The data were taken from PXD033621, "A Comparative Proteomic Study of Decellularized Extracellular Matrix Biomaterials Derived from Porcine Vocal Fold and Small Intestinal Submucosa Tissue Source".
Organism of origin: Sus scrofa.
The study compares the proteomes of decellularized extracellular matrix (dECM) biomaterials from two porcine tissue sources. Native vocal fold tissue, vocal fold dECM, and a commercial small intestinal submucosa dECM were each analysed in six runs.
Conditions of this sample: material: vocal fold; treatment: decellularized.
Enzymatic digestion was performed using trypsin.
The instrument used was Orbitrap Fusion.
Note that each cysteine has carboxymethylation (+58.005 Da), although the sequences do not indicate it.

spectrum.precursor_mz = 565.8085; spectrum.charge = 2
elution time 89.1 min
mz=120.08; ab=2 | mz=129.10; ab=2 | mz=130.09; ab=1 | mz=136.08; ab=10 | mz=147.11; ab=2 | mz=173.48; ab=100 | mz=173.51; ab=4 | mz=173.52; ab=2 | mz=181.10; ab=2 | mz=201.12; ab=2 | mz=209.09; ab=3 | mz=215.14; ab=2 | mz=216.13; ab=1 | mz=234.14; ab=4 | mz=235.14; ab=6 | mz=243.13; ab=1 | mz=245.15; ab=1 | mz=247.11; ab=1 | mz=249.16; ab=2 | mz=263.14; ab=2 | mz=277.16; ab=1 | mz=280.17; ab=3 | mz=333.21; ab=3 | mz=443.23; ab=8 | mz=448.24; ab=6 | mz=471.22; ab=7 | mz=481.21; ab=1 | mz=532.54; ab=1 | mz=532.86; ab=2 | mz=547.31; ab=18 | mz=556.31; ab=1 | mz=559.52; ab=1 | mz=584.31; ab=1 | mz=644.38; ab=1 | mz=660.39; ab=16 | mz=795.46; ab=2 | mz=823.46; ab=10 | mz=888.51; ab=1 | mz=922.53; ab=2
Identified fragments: 129.10 -> y1-H2O+, 130.09 -> y1-NH3+, 136.08 -> Y immonium, 147.11 -> y1+, 181.10 -> a2+, 209.09 -> b2+, 216.13 -> y2-H2O+, 234.14 -> y2+, 280.17 -> a3+, 333.21 -> y3+, 443.23 -> a4+, 448.24 -> y4+, 471.22 -> b4+, 547.31 -> y5+, 556.31 -> a5+, 584.31 -> b5+, 660.39 -> y6+, 823.46 -> y7+, 922.53 -> y8+
Best match: (pyro)-QPVYIVDVSK - very strong, 99%
Mods: cyclisation to pyroglutamate on the N-terminus
Chemical formula: C53H83N11O16
Precursor error: +0.5 ppm
Share of listed intensity explained: 42%
Cleavages seen: 8 of 9
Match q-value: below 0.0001
Order not fixed by the main ion series: Q1-P2